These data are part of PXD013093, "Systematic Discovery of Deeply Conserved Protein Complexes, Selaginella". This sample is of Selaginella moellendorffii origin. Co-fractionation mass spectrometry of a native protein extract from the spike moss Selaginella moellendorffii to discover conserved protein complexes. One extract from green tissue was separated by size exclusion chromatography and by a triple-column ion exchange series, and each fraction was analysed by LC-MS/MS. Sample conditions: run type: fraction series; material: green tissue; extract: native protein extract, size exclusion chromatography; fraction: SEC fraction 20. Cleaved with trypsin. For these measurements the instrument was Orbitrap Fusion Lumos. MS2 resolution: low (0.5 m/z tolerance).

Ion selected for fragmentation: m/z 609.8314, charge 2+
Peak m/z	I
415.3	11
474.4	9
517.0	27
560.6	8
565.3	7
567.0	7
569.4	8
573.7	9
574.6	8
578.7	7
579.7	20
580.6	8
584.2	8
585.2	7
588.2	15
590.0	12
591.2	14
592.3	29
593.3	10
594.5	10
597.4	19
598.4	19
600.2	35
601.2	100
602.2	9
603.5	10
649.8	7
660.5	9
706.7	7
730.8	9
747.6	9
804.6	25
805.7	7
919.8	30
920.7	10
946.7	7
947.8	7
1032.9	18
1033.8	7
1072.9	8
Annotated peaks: 474.4 = y4; 573.7 = y5; 660.5 = y6; 747.6 = y7; 804.6 = y8; 919.8 = y9; 1032.9 = y10; 517.0 = y10 2+; 560.6 = y11 2+; 415.3 = b4; 1072.9 = b11; 601.2 = precursor-H2O 2+; 805.7 = y8 M+1; 920.7 = y9 M+1; 1033.8 = y10 M+1
ID: VSLDGSSVEVVK
Confidence: 99%
Chemical formula: C52H91N13O20; Calculated monoisotopic mass: 1217.6503 Da; Matched intensity: 49%; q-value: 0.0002; Order not shown by the fragments: E9-V11